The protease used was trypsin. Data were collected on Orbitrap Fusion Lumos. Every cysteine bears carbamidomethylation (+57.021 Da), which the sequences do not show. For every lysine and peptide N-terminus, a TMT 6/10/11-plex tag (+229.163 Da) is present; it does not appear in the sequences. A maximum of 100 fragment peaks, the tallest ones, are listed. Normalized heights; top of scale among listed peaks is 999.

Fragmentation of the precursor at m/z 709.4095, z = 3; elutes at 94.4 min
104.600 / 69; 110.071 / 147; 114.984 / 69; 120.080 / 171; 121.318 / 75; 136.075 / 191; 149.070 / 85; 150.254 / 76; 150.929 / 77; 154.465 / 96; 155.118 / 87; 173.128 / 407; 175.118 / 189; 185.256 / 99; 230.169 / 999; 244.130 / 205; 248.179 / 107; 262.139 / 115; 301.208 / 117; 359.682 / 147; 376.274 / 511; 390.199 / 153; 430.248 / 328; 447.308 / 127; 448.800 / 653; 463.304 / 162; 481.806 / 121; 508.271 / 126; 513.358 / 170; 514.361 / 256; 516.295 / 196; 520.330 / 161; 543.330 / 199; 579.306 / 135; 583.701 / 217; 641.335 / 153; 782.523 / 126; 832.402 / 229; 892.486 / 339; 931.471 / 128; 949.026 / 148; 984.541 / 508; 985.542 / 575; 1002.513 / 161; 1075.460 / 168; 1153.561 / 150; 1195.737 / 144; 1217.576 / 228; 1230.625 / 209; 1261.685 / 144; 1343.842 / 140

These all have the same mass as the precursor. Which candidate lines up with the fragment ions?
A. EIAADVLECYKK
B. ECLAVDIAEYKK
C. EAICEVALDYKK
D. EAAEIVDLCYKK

Answer: C (EAICEVALDYKK).

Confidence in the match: confident, 98%
Assigned peaks:
136.08,Y immonium
230.17,intact tag
376.27,y1
430.25,b2
448.80,y3++
543.33,b3
832.40,b5
931.47,b6
1002.51,b7
1195.74,y6
1230.63,b9